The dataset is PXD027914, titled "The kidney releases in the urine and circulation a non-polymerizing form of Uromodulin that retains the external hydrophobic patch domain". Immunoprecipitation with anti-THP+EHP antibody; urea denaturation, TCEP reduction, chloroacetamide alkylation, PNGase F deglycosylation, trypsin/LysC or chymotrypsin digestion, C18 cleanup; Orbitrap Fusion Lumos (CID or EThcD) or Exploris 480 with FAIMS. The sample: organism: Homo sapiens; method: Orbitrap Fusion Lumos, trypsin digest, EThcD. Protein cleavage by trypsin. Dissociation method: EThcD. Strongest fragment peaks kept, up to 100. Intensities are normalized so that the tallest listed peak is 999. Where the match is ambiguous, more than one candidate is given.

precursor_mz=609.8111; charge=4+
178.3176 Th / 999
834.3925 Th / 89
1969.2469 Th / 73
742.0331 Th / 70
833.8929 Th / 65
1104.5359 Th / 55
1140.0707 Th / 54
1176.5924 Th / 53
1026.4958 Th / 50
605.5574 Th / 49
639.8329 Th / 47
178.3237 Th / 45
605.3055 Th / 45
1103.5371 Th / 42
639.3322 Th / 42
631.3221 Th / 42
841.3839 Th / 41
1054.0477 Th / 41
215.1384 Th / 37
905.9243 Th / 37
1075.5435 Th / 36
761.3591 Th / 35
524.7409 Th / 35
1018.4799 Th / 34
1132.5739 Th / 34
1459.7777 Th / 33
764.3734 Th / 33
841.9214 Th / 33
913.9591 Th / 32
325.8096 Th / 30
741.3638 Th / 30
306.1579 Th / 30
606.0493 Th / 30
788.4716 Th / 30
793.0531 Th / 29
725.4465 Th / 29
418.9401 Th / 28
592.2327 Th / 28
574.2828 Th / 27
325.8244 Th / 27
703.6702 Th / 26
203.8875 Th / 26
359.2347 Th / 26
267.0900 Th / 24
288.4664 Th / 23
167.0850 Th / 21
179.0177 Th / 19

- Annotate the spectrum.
  306.16 → y2 +MR
639.33 → y10++
833.89 → y13++ +EME
905.92 → y15++ +GS
1026.50 → y17++ +QL
703.67 → y18+++ +G
741.36 → y19+++ +L
841.38 → z6
631.32 → z10++
761.36 → z12++ +ME
1018.48 → z17++
1103.54 → z19++ +LG
215.14 → b2 +LT
1176.59 → c11
1459.78 → c14 +LGL
1140.07 → c20++
574.28 → y9-NH3++
605.31 → parent-H2O++++
605.56 → parent-NH3++++
639.83 → y10++ M+1
834.39 → y13++ M+1

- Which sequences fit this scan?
  LTLGQLGSEMELGLHDWLHMR - 99%

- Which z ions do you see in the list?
  z6, z10, z12, z17 and z19.

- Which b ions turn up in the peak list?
  b2.

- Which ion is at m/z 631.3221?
  Peak at m/z 631.3221, assigned z10++: the last 10 residues (LGLHDWLHMR), charge 2+.

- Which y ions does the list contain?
  y2, y10, y13, y15, y17, y18 and y19.